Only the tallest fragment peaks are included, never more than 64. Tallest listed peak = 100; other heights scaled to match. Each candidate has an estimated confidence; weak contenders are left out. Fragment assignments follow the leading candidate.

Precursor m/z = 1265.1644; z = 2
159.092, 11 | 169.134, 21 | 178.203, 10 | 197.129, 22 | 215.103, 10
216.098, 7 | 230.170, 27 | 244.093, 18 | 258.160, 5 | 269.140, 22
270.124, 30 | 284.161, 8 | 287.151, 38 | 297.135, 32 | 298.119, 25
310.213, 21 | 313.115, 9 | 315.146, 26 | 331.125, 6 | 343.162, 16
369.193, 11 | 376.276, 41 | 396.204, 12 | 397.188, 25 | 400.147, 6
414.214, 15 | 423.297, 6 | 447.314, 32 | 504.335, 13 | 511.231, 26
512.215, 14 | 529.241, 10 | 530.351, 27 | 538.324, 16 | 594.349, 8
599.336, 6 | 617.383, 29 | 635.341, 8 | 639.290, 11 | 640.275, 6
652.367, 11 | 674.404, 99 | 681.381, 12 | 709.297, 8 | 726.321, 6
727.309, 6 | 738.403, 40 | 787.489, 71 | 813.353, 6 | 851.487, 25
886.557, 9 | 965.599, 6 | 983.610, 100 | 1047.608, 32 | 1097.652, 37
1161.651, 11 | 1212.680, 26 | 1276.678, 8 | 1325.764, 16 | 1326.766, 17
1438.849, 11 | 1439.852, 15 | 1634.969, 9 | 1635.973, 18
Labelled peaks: y1+ 376.276; y2+ 447.314; y3+ 594.349; y4+ 681.381; y5+ 738.403; y6+ 851.487; y8+ 1047.608; y9+ 1161.651; y10+ 1276.678; b2+ 315.146; b3+ 414.214; b4+ 529.241; y3-CH4SO+ 530.351; y4-CH4SO+ 617.383; y5-CH4SO+ 674.404; y6-CH4SO+ 787.489; y7-CH4SO+ 886.557; y8-CH4SO+ 983.610; y9-CH4SO+ 1097.652; y10-CH4SO+ 1212.680; y11-CH4SO+ 1325.764; y12-CH4SO+ 1438.849; y14-CH4SO+ 1634.969; b2-H2O+ 297.135; b2-NH3+ 298.119; b3-H2O+ 396.204; b3-NH3+ 397.188; b4-H2O+ 511.231; b4-NH3+ 512.215; b5-H2O+ 639.290; b5-NH3+ 640.275; b6-H2O+ 726.321; b6-NH3+ 727.309; b7-H2O+ 813.353; a2+ 287.151; int. SPV 284.161; int. PVL 310.213; int. DQS-H2O 313.115; int. DQS 331.125; int. VDQ 343.162; int. PVLL 423.297; int. PVLLD 538.324; int. PVLLDN 652.367; immonium W 159.092; whole tag 230.170; y11-CH4SO+ M+1 1326.766; y12-CH4SO+ M+1 1439.852
Leading candidate: QWVDQSSPVLLDNPVLGSM(ox)AK(tmt) [firm, 99%]
Elemental formula: C109[13C]4H182N27[15N]O35S
Calculated monoisotopic mass: 2528.3148 Da
Mass error: -0.2 ppm
Backbone bonds with an ion: 12 of 20
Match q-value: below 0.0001
Protein's organism: Mus musculus
Order taken from the database: Q1-W2, Q5-L11, P14-V15

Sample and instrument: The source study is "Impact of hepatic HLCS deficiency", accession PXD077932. The analysed material came from Mus musculus. Experimental condition: run type: fraction series; material: liver; genotype: Hlcs floxed; time: 24 h fasted; tmt mix: eGFP-injected control and iCre-injected Hlcs liver knockout; fraction: 13. Proteins were proteolysed with trypsin. Mass spectrometer Orbitrap Fusion Lumos, fragmentation HCD.